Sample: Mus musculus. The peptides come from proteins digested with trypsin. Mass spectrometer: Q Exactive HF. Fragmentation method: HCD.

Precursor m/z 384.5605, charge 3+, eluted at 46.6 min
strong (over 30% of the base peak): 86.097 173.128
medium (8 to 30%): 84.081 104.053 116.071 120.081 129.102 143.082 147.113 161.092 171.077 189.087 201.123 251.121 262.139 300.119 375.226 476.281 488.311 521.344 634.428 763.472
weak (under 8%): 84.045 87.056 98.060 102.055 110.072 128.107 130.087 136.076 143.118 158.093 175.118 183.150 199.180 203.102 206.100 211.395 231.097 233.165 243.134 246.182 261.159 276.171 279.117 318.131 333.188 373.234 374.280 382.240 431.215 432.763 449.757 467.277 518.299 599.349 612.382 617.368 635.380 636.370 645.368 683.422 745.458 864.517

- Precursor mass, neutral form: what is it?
  Take the m/z, subtract 1.00728, multiply what remains by 3, and you get 1150.660 Da.

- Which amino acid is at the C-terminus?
  Lysine, symbol K.

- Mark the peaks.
  y1 +K at 147.113; y2 +V at 246.182; y3 +K at 374.280; y4 +F at 521.344; y5 +L at 634.428; y6 +E at 763.472; y6(2+) at 382.240; y7 +T at 864.517; y7(2+) at 432.763; y8(2+) +S at 476.281; b2 +SL at 201.123; y1-18 at 129.102; y1-17 at 130.087; y6-18 at 745.458; y6-18(2+) at 373.234; y8-18(2+) at 467.277; a2 at 173.128; internal-ST-28 at 161.092; internal-ST-18 at 171.077; internal-ST at 189.087; internal-TE-28 at 203.102; internal-TE at 231.097; internal-LF-28 at 233.165; internal-EL at 243.134; internal-LF at 261.159; internal-FK at 276.171; internal-STE-18 at 300.119; internal-STE at 318.131; internal-LSTE at 431.215; internal-ELFK at 518.299; Imm-E-18 at 84.045; Imm-K-17 at 84.081; Imm-L/I at 86.097; Imm-E at 102.055; Imm-F at 120.081

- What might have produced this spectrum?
  SLSTELFKVK, probability 99%

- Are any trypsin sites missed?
  1 left uncut: after K8.